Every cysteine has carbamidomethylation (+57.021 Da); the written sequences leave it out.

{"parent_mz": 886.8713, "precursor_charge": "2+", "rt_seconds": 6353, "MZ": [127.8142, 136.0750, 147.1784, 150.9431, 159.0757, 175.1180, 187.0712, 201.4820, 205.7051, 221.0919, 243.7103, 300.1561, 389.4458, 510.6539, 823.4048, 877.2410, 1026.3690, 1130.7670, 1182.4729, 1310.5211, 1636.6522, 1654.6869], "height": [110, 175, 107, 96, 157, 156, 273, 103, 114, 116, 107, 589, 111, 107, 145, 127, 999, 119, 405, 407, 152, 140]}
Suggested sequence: DAIYGAGVSSCNDCQR [strong, 90%]
Modifications: only the fixed ones
Formula: C69H109N23O28S2
Observed mass: 1771.728 Da
Order not fixed by the main ion series: D1-A2, Y4-A6, G7-V8, S9-D13, C14-Q15
Ion assignments: 1026.37 [y8+] | 300.16 [b3+] | 1310.52 [b13+] | 1182.47 [y10+] | 187.07 [b2+] | 136.08 [imm. Y] | 159.08 [a2+] | 175.12 [y1+] | 221.09 [int(YG)]

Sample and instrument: Sample from Trichoplax sp. H2. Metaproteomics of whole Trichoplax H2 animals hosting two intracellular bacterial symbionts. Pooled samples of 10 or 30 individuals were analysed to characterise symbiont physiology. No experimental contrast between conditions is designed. Sample details: material: whole animals. Digest: trypsin. The mass spectrometer used was Q Exactive, with HCD as the fragmentation method.